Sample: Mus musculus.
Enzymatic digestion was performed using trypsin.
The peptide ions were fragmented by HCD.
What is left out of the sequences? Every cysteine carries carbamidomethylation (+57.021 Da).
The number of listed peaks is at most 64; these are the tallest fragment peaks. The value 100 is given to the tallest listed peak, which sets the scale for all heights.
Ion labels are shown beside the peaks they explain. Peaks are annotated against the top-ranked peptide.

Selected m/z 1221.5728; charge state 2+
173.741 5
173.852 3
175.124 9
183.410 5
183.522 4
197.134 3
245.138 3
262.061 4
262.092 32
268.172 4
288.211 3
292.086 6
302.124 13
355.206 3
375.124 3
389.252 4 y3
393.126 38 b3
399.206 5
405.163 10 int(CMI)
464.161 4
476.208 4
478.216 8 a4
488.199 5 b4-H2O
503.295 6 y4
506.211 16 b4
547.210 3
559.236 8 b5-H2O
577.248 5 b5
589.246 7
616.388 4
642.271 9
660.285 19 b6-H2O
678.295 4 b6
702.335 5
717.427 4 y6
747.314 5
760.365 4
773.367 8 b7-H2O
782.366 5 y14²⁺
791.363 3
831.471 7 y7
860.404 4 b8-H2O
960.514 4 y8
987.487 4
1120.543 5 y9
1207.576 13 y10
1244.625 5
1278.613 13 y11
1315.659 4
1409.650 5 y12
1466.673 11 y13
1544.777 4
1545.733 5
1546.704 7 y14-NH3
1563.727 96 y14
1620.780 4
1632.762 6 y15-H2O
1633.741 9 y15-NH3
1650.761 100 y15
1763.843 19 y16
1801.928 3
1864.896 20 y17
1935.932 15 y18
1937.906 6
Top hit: TCMIATISPGMASCENTLNTLR as its M+1 isotope
Estimated confidence: very likely
Elemental formula: C98H169N29O35S4
Theoretical neutral mass: 2440.1219 Da
Share of listed intensity explained: 72%
Backbone bonds with an ion: 16 of 21
Precursor neutral mass: 2441.131 Da (M+1 peak)